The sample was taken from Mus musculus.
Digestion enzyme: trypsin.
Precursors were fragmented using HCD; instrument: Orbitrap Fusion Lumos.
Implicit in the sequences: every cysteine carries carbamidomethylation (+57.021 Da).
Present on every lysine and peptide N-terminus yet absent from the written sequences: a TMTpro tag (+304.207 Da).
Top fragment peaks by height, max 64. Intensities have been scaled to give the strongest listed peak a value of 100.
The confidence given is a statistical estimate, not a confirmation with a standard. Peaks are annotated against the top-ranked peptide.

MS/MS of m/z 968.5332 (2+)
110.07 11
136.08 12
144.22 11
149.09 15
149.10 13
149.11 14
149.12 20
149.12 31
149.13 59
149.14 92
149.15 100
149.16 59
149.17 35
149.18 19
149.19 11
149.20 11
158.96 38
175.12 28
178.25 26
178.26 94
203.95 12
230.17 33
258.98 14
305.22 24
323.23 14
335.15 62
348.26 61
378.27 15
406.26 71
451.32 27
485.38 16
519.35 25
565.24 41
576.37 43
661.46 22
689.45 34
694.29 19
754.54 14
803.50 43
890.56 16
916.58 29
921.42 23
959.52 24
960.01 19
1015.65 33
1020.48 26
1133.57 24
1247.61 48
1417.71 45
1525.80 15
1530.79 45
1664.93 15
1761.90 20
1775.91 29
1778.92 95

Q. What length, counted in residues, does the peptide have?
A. It has 14 residues.

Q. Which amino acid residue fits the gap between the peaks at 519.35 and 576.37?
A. A gap of 57.02 fits glycine (G), residue mass 57.02.

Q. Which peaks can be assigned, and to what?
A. y(1) = 175.12; tag ion = 305.22; y(2) = 335.15; a(1) = 378.27; b(1) = 406.26; b(2) = 519.35; y(4) = 565.24; b(3) = 576.37; a(4) = 661.46; b(4) = 689.45; y(5) = 694.29; b(5) = 803.50; b(6) = 916.58; y(7) = 921.42; parent-H2O++ = 959.52; b(7) = 1015.65; y(8) = 1020.48; y(9) = 1133.57; y(10) = 1247.61; y(12) = 1417.71; y(13) = 1530.79

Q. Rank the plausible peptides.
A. TLGINLVQVETECR
Assignment confidence: 99%

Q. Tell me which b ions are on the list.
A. b1, b2, b3, b4, b5, b6 and b7.